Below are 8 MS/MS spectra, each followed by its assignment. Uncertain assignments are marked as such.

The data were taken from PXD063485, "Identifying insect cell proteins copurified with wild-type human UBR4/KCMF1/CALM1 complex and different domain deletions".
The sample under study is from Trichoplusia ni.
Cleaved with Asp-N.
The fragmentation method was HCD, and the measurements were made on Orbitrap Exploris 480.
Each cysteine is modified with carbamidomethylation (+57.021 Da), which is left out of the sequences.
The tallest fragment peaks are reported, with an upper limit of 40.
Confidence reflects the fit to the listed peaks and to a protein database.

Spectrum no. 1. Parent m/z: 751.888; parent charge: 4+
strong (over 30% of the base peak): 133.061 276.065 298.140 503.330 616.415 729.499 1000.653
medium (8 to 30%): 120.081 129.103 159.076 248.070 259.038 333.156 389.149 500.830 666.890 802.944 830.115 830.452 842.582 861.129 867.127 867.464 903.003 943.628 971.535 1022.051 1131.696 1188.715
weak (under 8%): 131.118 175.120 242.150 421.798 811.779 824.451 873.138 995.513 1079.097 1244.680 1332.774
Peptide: DCLQGFQLTHSLGGGTGSGMGTLLLSKIR (0.50); alternatively DCLQGFQLTHSLGGGTGSGMGTLLISKIR (0.50)
Measured neutral mass: 3003.523 Da
Assignments, assuming the first: 120.08 -> F immonium | 159.08 -> internal GT | 175.12 -> y1 | 242.15 -> internal LQ | 248.07 -> a2 | 276.07 -> b2 | 333.16 -> internal QGF | 389.15 -> b3 | 421.80 -> y7++ | 500.83 -> y9++ | 503.33 -> y4 | 616.42 -> y5 | 666.89 -> y13++ | 729.50 -> y6 | 802.94 -> y17++ | 830.12 -> y25+++ | 830.45 -> y25+++ isotope | 842.58 -> y7 | 903.00 -> y19++ | 943.63 -> y8 | 971.54 -> y20++ | 1000.65 -> y9 | 1022.05 -> y21++ | 1131.70 -> y10 | 1188.72 -> y11 | 1244.68 -> y25++ | 1332.77 -> y13

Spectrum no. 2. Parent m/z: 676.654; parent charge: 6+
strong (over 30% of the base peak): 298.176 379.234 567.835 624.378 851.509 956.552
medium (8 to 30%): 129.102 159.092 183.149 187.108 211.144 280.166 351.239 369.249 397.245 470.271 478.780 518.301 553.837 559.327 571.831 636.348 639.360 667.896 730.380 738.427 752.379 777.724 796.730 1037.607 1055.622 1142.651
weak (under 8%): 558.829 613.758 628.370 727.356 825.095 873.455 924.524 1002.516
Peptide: DVRVPCTPVARLNNHRACVN(+0.98)GIAWAPHSSCHICTAG (0.35); alternatively DVRVPCTPVARLN(+0.98)NHRACVNGIAWAPHSSCHICTAG (0.05); alternatively DVRVPCTPVARLNN(+0.98)HRACVNGIAWAPHSSCHICTAG (0.05)
Measured neutral mass: 4053.880 Da
Assignments, assuming the first: 159.09 -> W immonium | 187.11 -> a2 | 470.27 -> b4 | 613.76 -> y11++ | 727.36 -> b6 | 777.72 -> b20+++ | 796.73 -> b21+++

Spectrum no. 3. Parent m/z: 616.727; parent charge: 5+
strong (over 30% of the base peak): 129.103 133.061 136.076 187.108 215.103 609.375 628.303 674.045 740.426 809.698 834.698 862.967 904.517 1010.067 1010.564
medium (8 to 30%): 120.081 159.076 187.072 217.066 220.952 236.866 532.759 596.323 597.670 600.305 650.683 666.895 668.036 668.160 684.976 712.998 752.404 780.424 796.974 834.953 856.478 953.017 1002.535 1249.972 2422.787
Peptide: DAAKNQVAM(+15.99)NPNNTIFDAKRLIGRKFE via the M+2 peak (0.85)
Formula: C133H217N41O41S
Measured neutral mass: 3078.599 Da (M+2 peak)
Assignments: 120.08 -> F immonium | 159.08 -> a2 | 187.07 -> b2 | 609.38 -> y10++ | 628.30 -> b6 | 666.90 -> y11++ | 740.43 -> y12++ | 796.97 -> y13++ | 904.52 -> y15++ | 953.02 -> y16-NH3++ | 1010.07 -> y17++ | 1010.56 -> y17++ isotope

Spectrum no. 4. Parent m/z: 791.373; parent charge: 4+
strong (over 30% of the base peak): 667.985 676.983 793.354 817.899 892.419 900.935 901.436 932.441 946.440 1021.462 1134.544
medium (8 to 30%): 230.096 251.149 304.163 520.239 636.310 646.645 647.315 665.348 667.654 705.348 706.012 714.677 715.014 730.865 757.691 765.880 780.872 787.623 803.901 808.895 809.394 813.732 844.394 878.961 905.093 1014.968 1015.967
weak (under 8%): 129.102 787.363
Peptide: TYRAHGRINPYMSSPCHIEVCLSERE (0.90)
Formula: C133H208N42O42S3
Source protein: Large ribosomal subunit protein uL22 (LOC113503318, A0A7E5WJV7)
Measured neutral mass: 3161.463 Da
Assignments: 251.15 -> internal HI | 304.16 -> y2 | 520.24 -> y4 | 636.31 -> y10++ | 665.35 -> b11++ | 676.98 -> b17+++ | 714.68 -> b18+++ | 715.01 -> b18+++ isotope | 730.87 -> b12++ | 757.69 -> b19+++ | 765.88 -> b13-NH3++ | 793.35 -> y6 | 808.90 -> b14-H2O++ | 809.39 -> b14-NH3++ | 817.90 -> b14++ | 892.42 -> y7 | 946.44 -> b16++ | 1014.97 -> b17++ | 1021.46 -> y8 | 1134.54 -> y9

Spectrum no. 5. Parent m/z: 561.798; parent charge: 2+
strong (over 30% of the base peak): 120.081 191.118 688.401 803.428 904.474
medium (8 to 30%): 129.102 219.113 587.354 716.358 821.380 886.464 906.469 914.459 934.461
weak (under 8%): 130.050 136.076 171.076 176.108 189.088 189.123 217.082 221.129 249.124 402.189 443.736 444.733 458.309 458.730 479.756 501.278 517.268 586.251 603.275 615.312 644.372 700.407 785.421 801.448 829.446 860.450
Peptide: AFTDTERLIG (0.90)
Formula: C49H79N13O17
Measured neutral mass: 1121.581 Da
Assignments: 120.08 -> F immonium | 189.09 -> internal TD-CO | 189.12 -> y2 | 191.12 -> a2 | 217.08 -> internal TD | 219.11 -> b2 | 221.13 -> internal FT-CO | 249.12 -> internal FT | 402.19 -> b7-H2O++ | 443.74 -> y8-H2O++ | 458.31 -> y4 | 458.73 -> b8-H2O++ | 517.27 -> y9-H2O++ | 587.35 -> y5 | 688.40 -> y6 | 785.42 -> y7-H2O | 803.43 -> y7 | 821.38 -> b7 | 886.46 -> y8-H2O | 904.47 -> y8 | 906.47 -> a8 | 934.46 -> b8

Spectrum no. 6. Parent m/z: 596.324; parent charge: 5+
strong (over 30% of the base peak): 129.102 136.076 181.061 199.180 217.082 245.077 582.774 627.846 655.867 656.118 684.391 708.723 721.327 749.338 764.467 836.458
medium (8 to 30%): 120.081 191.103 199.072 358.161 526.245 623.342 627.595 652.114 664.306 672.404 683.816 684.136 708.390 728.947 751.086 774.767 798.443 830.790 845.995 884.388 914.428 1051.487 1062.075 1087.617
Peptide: DELINAAKGSSNSYAIKKKDELERVAK (0.90)
Formula: C128H217N37O44
Source protein: Ribosomal protein S5 (LOC113492600, Q4VM05)
Measured neutral mass: 2976.584 Da
Assignments: 129.10 -> y1-H2O | 136.08 -> Y immonium | 217.08 -> a2 | 245.08 -> b2 | 358.16 -> b3 | 672.40 -> y11++ | 708.39 -> y19+++ | 708.72 -> y19+++ isotope | 728.95 -> y12++ | 751.09 -> y20+++ | 764.47 -> y13++ | 774.77 -> y21+++ | 798.44 -> y22+++ | 836.46 -> y23+++ | 846.00 -> y14++ | 1062.08 -> y19++ | 1087.62 -> y9

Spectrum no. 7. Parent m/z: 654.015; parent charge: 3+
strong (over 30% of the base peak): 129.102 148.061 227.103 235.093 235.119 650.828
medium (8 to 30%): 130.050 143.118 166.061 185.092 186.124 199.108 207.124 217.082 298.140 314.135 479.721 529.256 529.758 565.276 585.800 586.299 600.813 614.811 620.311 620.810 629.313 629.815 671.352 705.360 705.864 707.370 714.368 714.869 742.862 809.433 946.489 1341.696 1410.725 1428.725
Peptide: TYRQLFHPEQLITGKE (0.75); alternatively TYRQIFHPEQLITGKE (0.15)
Measured neutral mass: 1959.023 Da
Assignments, assuming the first: 130.05 -> y1-H2O | 148.06 -> y1 | 650.83 -> b10++ | 707.37 -> b11++ | 809.43 -> b6 | 946.49 -> b7

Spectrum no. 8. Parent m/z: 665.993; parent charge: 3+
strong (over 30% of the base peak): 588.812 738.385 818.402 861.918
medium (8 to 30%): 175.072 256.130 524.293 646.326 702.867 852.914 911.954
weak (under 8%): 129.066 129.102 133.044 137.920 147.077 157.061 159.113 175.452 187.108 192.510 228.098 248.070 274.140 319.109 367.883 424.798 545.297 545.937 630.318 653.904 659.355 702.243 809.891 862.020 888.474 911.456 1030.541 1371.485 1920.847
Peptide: SSVSCALDEAAAALTRMRS (0.90)
Formula: C79H138N26O30S2
Source protein: Ankyrin repeat domain-containing protein 17 isoform X1 (LOC113496677, A0A7E5VUF2)
Measured neutral mass: 1994.957 Da
Assignments: 133.04 -> C(cam) immonium | 147.08 -> a2 | 157.06 -> b2-H2O | 159.11 -> internal SV-CO | 175.07 -> b2 | 187.11 -> internal SV | 248.07 -> internal SC | 256.13 -> b3-H2O | 274.14 -> b3 | 319.11 -> internal SCA | 524.29 -> y10++ | 545.30 -> internal TRMR | 588.81 -> y11++ | 646.33 -> y12++ | 702.87 -> y13++ | 738.39 -> y14++ | 809.89 -> y15-NH3++ | 818.40 -> y15++ | 852.91 -> y16-H2O++ | 861.92 -> y16++ | 888.47 -> y8-NH3 | 911.46 -> y17++ | 911.95 -> y17++ isotope | 1030.54 -> y10-NH3